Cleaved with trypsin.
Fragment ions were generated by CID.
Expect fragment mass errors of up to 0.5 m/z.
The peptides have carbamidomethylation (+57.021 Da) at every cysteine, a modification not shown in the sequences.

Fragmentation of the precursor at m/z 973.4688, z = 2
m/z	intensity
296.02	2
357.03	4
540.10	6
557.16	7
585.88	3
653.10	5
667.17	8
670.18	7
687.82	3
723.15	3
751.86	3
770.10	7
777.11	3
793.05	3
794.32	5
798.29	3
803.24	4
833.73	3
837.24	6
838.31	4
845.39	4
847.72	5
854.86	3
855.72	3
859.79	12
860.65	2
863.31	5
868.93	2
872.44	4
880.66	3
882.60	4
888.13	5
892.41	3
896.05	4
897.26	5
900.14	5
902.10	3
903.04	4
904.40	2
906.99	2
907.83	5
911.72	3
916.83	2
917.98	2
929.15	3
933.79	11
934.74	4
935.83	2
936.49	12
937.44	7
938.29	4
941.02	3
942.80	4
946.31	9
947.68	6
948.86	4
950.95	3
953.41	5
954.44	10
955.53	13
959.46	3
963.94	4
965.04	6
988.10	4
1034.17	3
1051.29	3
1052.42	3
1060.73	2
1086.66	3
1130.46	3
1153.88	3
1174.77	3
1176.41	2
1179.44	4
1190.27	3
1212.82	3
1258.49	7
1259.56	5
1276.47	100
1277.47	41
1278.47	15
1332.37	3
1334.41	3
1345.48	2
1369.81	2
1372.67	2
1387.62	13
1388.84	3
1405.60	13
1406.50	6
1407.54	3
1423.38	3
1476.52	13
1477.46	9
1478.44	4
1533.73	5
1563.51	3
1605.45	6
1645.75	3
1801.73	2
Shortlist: {"INLEAEPQDVNYFEHK": "confident, 99%"}
Modified residues: none | Formula: C87H128N22O29 | Calculated monoisotopic mass: 1944.9218 Da | Error: +0.7 ppm | Backbone bonds with an ion: 12 of 15 | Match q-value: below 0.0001 | Observed mass: 1944.923 Da
Ion assignments: 723.15 [y(5)], 837.24 [y(6) +N], 936.49 [y(7) +V], 1051.29 [y(8) +D], 1179.44 [y(9) +Q], 1276.47 [y(10) +P], 1405.60 [y(11) +E], 1476.52 [y(12) +A], 803.24 [y(13)²⁺ +E], 859.79 [y(14)²⁺ +L], 916.83 [y(15)²⁺ +N], 670.18 [b(6)], 1533.73 [b(13)], 1258.49 [y(10)-H2O], 1387.62 [y(11)-H2O], 653.10 [b(6)-NH3], 838.31 [y(6) M+1], 937.44 [y(7) M+1], 1259.56 [y(10)-H2O M+1], 1277.47 [y(10) M+1], 1406.50 [y(11) M+1], 1477.46 [y(12) M+1]